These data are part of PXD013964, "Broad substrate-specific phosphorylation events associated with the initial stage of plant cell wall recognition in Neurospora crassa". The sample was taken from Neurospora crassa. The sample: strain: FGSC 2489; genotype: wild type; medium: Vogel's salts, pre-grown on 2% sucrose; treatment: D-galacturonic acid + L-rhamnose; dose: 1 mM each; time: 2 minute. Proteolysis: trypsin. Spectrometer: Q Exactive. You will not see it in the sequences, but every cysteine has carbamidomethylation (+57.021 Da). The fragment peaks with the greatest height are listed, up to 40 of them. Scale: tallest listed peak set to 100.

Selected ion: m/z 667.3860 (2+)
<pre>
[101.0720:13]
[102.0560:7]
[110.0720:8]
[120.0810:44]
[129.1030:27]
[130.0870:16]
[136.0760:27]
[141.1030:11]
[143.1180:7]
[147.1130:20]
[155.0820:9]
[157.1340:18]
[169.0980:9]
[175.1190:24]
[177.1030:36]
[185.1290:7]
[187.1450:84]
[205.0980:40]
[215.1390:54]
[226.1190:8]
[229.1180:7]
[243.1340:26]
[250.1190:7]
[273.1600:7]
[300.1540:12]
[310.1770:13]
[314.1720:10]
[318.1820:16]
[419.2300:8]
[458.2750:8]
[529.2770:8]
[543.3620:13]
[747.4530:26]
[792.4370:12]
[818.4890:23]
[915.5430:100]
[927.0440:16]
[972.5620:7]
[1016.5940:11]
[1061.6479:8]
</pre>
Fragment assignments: 120.0810: imm(F) | 141.1030: int(PA-CO) | 169.0980: int(PA) | 175.1190: y1 | 177.1030: a2 | 187.1450: int(LT-CO) | 205.0980: b2 | 215.1390: int(LT) | 226.1190: int(PAG) | 318.1820: b3 | 419.2300: b4 | 458.2750: y9^2 | 529.2770: int(PAGFGV) | 543.3620: y5 | 747.4530: y7 | 818.4890: y8 | 915.5430: y9 | 1016.5940: y10
Best candidate: GFLTPAGFGVVLR (confidence 99%)
Calculated mass: 1332.7554 Da; Precursor mass error: +1.5 ppm; Matched intensity: 65%; Cleavages seen: 7 of 12; Source protein: EF hand domain-containing protein (NCU09469, Q7SC12); Protein positions: 70-82; Taxon: Neurospora crassa; Measured neutral mass: 1332.757 Da